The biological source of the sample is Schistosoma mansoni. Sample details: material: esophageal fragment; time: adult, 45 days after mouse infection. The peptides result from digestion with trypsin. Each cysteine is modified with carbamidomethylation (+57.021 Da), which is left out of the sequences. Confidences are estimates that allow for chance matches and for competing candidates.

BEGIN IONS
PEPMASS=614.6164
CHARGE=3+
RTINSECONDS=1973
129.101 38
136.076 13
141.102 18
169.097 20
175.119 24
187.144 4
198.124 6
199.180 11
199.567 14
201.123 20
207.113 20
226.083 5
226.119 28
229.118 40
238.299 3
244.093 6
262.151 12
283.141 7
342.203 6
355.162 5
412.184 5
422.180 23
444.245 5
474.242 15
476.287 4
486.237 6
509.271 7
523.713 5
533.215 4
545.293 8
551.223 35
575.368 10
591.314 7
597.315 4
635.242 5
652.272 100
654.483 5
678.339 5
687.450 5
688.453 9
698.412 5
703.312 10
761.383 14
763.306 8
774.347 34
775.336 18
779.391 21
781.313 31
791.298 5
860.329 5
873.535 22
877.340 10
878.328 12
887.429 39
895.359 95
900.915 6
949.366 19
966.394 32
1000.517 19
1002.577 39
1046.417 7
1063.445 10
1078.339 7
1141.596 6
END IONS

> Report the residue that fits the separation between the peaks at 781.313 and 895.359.
The spacing of 114.046 matches asparagine (N), whose residue mass is 114.043.

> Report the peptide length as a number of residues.
Length: 16 residues.

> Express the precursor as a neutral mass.
The m/z less the proton mass (1.00728), all multiplied by 3, is 1840.827 Da.

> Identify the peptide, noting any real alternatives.
SFKLDSTPANETECSR
How sure: almost certain, 99%

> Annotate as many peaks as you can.
* 141.102 = PA-CO internal
* 169.097 = PA internal
* 175.119 = y1
* 201.123 = LD-CO internal
* 207.113 = a2
* 226.083 = NE-H2O internal
* 229.118 = LD internal
* 244.093 = NE internal
* 262.151 = y2
* 283.141 = PAN internal
* 412.184 = PANE internal
* 422.180 = y3
* 444.245 = KLDS internal
* 474.242 = b9 2+
* 476.287 = b4
* 523.713 = y9-NH3 2+
* 533.215 = y4-H2O
* 551.223 = y4
* 591.314 = b5
* 635.242 = y5-NH3
* 652.272 = y5
* 678.339 = b6
* 761.383 = b7-H2O
* 763.306 = y6-H2O
* 779.391 = b7
* 781.313 = y6
* 877.340 = y7-H2O
* 878.328 = y7-NH3
* 895.359 = y7
* 949.366 = y8-NH3
* 966.394 = y8
* 1046.417 = y9-NH3
* 1063.445 = y9

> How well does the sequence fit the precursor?
Theoretical m/z 614.6160; mass error +0.7 ppm.

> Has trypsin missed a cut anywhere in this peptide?
The missed-cleavage count is 1, with no cut after K3.